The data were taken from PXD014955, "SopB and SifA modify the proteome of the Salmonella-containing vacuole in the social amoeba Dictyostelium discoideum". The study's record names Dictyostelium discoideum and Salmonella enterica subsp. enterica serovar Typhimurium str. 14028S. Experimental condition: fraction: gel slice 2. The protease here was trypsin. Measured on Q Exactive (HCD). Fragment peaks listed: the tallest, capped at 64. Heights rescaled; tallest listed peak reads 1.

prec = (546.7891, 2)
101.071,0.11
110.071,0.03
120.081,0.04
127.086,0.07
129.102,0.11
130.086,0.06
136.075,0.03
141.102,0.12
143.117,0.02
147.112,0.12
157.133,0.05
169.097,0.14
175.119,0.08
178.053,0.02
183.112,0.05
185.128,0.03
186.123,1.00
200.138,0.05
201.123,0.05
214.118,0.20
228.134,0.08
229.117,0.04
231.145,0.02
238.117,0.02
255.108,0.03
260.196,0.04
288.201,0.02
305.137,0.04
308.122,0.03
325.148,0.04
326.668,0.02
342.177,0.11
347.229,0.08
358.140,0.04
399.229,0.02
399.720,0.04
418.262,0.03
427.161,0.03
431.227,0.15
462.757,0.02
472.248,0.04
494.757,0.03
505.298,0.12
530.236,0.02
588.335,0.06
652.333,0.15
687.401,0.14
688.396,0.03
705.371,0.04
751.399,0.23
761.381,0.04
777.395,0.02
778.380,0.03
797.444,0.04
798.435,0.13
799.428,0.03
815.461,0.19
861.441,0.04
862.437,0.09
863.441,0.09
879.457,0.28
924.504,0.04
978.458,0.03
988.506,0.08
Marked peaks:
101.071 Imm-Q
129.102 y1-H2O
130.086 y1-NH3
147.112 y1
183.112 SI-H2O internal
186.123 a2
200.138 VQ-CO internal
201.123 SI internal
214.118 b2
228.134 VQ internal
260.196 y2
325.148 b3-NH3
326.668 y6++
342.177 b3
347.229 y3
418.262 y4
431.227 y8-H2O++
505.298 y5
588.335 y6-CH4SO
652.333 y6
687.401 y7-CH4SO
751.399 y7
815.461 y8-CH4SO
861.441 y8-H2O
862.437 y8-NH3
863.441 y8-NH3 isotope
879.457 y8
ID: NVQVM[Oxidation]SASIK
Confidence in the match: 99%
PTMs: oxidation on M5
Theoretical neutral mass: 1091.5645 Da
Matched intensity: 70%
Bond coverage: 8 of 9
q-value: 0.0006